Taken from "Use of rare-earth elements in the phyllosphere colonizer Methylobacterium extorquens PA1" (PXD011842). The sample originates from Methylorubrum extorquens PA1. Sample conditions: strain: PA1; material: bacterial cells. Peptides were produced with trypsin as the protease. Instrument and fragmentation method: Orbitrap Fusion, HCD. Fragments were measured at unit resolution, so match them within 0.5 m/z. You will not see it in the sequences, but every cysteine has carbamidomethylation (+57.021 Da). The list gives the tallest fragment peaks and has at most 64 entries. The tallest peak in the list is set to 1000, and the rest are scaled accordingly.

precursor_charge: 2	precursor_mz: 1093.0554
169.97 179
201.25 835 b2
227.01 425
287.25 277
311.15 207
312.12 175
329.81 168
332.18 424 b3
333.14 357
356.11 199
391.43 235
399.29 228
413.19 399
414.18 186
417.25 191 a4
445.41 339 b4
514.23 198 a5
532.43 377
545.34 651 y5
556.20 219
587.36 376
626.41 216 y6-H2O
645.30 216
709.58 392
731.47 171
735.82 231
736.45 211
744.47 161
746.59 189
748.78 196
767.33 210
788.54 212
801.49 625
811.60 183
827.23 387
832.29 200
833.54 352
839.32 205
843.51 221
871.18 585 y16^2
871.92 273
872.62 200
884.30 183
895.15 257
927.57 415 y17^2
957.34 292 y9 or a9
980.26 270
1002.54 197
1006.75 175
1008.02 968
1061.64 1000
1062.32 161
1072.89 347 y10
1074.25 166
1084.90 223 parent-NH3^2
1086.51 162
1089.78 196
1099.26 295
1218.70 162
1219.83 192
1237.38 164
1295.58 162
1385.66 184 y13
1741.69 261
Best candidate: TVMIPEENAKDIAEVPDSVK
Probability correct: 0.90
Competing matches: nothing close
Modifications: none